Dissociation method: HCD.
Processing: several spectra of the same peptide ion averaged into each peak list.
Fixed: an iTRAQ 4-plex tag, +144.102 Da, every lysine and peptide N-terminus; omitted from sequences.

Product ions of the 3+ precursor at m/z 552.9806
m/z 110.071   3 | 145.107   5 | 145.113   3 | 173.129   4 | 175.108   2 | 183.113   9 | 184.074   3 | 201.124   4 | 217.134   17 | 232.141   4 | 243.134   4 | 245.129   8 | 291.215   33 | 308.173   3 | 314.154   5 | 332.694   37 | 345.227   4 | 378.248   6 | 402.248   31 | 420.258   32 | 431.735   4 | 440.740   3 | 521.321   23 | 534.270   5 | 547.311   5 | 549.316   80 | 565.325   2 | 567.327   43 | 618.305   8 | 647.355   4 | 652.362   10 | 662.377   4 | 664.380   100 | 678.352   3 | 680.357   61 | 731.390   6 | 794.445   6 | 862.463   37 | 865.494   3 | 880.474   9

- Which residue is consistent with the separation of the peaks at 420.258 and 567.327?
  The difference is 147.069, which corresponds to phenylalanine (F), residue mass 147.068.

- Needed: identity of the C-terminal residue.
  Lysine, written K.

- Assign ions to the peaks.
  291.215 is y1+ +K | 420.258 is y2+ +E | 567.327 is y3+ +F | 664.380 is y4+ +P | 332.694 is y4++ | 232.141 is b1+ +S | 345.227 is b2+ +L | 402.248 is b3+ +G | 549.316 is b4+ +F | 680.357 is b5+ +M | 880.474 is b7+ +IS | 647.355 is y4-NH3+ | 862.463 is b7-H2O+ | 521.321 is a4+ | 652.362 is a5+ | 547.311 is p-NH3+++ | 173.129 is int(IS-CO) | 183.113 is int(IS-H2O) | 201.124 is int(IS) | 217.134 is int(MI-CO) | 245.129 is int(MI) | 145.107 is tag ion

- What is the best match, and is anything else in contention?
  SLGFMISLPFEK
Confidence: 0.99